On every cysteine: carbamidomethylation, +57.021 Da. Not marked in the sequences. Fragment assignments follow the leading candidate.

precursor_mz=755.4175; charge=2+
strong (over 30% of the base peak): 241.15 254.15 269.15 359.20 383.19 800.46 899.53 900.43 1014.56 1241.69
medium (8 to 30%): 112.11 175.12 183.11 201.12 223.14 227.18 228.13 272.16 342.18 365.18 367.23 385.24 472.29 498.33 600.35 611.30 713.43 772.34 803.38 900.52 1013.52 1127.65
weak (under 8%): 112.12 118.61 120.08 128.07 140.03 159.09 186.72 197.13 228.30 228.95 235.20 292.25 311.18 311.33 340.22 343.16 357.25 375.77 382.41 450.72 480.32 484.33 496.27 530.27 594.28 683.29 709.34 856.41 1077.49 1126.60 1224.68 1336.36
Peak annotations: 241.15 (a2), 383.19 (b3), 800.46 (y7), 269.15 (b2), 1014.56 (y9), 899.53 (y8), 359.20 (y3), 1241.69 (y11), 1127.65 (y10), 600.35 (y5), 611.30 (b5), 342.18 (y3-NH3), 472.29 (y4), 175.12 (y1), 713.43 (y6), 228.13 (internal-LN), 201.12 (internal-SI), 365.18 (b3-H2O), 183.11 (internal-SI-H2O), 128.07 (a1), 496.27 (b4), 343.16 (internal-NLD), 594.28 (b5-NH3)
Possible identities:
#1 [+26.0157]-ELNLDVSIQLPSR, 0.45
#2 [+26.0157]-ELNLDVSLQLPSR, 0.45
Neutral mass: 1508.820 Da

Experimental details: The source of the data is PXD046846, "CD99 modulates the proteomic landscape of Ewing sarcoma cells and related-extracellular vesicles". The sample material stems from Homo sapiens. Sample details: strain: TC-71; material: extracellular vesicles from cell culture medium; health: Ewing sarcoma; medium: IMDM with 10% vesicle-depleted fetal bovine serum; time: 24 h conditioning; extract: RIPA lysate, tryptic digest. Digestion enzyme: trypsin. Instrument of acquisition: Q Exactive.